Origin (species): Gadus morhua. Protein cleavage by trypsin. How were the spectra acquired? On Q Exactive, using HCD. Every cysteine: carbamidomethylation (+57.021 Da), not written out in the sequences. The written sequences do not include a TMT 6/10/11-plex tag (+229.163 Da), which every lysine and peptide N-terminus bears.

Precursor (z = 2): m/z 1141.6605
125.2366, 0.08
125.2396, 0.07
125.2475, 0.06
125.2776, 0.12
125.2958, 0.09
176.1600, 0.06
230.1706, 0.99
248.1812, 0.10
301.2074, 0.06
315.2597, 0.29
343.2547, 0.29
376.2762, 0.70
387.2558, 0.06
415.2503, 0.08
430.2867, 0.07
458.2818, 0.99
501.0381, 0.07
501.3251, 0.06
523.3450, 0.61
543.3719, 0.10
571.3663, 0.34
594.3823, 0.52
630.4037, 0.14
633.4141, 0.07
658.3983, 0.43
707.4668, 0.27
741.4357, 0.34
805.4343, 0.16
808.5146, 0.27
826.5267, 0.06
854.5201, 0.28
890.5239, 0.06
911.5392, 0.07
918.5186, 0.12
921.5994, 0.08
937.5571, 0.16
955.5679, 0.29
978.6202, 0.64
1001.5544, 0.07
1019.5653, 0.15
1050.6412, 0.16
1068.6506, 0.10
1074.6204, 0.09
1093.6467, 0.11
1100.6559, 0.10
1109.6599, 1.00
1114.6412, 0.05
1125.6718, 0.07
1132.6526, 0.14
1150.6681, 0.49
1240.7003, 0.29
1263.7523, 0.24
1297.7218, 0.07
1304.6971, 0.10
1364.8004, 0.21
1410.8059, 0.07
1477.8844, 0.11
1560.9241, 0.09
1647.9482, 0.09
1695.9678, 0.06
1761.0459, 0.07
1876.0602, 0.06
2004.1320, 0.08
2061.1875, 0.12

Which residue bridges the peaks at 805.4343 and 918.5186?
It works out to 113.0843, which fits leucine or isoleucine (L/I) (residue mass 113.0841).

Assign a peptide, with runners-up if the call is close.
#1 IDLSM(+15.99)LTIGDGLTLAFK [almost certain, 99%]

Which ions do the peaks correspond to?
{"intact tag": 230.1706, "a1": 315.2597, "b1": 343.2547, "y1": 376.2762, "a2": 430.2867, "b2": 458.2818, "y2": 523.3450, "a3": 543.3719, "b3": 571.3663, "y3": 594.3823, "a4": 630.4037, "b4": 658.3983, "y4": 707.4668, "b5-64": 741.4357, "b5": 805.4343, "y5": 808.5146, "b6-64": 854.5201, "a6": 890.5239, "b6": 918.5186, "y6": 921.5994, "b7-64": 955.5679, "y7": 978.6202, "b7-18": 1001.5544, "b7": 1019.5653, "b8-64": 1068.6506, "y8": 1093.6467, "p-64^2": 1109.6599, "b8-18": 1114.6412, "b9-64": 1125.6718, "b8": 1132.6526, "y9": 1150.6681, "b10-64": 1240.7003, "y10": 1263.7523, "b11-64": 1297.7218, "b10": 1304.6971, "y11": 1364.8004, "b12-64": 1410.8059, "y12": 1477.8844, "y13-64": 1560.9241, "y14-64": 1647.9482, "b15-64": 1695.9678, "y15-64": 1761.0459, "y16-64": 1876.0602}